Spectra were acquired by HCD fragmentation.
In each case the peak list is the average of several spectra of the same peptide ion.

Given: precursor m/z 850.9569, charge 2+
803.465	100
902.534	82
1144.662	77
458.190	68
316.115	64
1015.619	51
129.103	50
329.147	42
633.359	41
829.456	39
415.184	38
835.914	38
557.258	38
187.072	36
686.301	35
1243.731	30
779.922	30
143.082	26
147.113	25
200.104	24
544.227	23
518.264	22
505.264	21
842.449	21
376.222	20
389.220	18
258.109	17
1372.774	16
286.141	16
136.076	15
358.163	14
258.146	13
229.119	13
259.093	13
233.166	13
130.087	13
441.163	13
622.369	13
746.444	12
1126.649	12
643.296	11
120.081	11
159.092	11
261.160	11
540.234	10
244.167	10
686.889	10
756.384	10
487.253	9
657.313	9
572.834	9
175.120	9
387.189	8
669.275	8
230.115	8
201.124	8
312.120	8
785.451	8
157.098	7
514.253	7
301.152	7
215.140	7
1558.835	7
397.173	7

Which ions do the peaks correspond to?
147.113 = y1, 376.222 = y3, 505.264 = y4, 633.359 = y5, 746.444 = y6, 803.465 = y7, 902.534 = y8, 1015.619 = y9, 1144.662 = y10, 572.834 = y10++, 1243.731 = y11, 622.369 = y11++, 1372.774 = y12, 686.889 = y12++, 1558.835 = y14, 779.922 = y14++, 143.082 = b1, 200.104 = b2, 329.147 = b3, 458.190 = b4, 557.258 = b5, 686.301 = b6, 129.103 = y1-H2O, 130.087 = y1-NH3, 258.146 = y2-NH3, 487.253 = y4-H2O, 785.451 = y7-H2O, 1126.649 = y10-H2O, 301.152 = a3, 842.449 = parent-NH3++, 157.098 = int VG, 187.072 = int GE, 201.124 = int EV-CO, 229.119 = int EV, 230.115 = int TQ, 259.093 = int EE, 316.115 = int GEE, 358.163 = int EEV, 415.184 = int GEEV

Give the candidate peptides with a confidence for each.
[Carbamyl]-VGEEVEIVGIKETQK [0.99]

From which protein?
Elongation factor Tu 2 (tufB, P0CE48), residues 239 to 253 (shared; other genes: 1).

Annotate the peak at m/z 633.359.
What appears at m/z 633.359 is y5, namely the last 5 residues (KETQK), charge 1+.

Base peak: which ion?
The annotation at m/z 803.465 is y7, which stands for the last 7 residues (GIKETQK), charge 1+.

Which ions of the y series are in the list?
y1, y3, y4, y5, y6, y7, y8, y9, y10, y11, y12 and y14.